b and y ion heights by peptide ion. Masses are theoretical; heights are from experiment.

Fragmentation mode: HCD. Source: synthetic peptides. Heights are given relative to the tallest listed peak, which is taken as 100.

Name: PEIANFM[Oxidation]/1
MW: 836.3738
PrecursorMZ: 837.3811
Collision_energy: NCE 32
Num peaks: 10
166.053 27 y1
227.103 100 b2
313.122 54 y2
340.187 57 b3
411.224 36 b4
427.165 13 y3
498.202 9 y4
525.267 21 b5
611.286 4 y5
672.335 15 b6

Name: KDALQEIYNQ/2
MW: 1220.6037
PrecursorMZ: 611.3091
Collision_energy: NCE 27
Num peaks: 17
147.076 100 y1
244.129 8 b2
261.119 57 y2
315.166 4 b3
343.179 5 b6++
399.721 6 b7++
424.183 24 y3
428.250 14 b4
481.253 3 b8++
537.267 5 y4
556.309 18 b5
666.309 5 y5
685.352 36 b6
794.368 2 y6
798.436 82 b7
961.499 50 b8
1075.542 29 b9

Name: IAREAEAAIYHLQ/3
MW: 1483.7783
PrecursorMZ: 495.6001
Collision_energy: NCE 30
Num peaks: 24
147.076 35 y1
185.128 11 b2
260.160 16 y2
335.680 13 b6++
337.187 19 y5++
341.230 4 b3
371.198 16 b7++
372.706 4 y6++
397.219 39 y3
470.272 5 b4
541.309 26 b5
560.283 100 y4
613.320 9 b11++
650.836 6 y11++
669.862 3 b12++
670.352 90 b6
673.367 71 y5
686.354 33 y12++
741.389 77 b7
744.404 46 y6
812.426 78 b8
815.441 16 y7
925.510 4 b9
1088.573 4 b10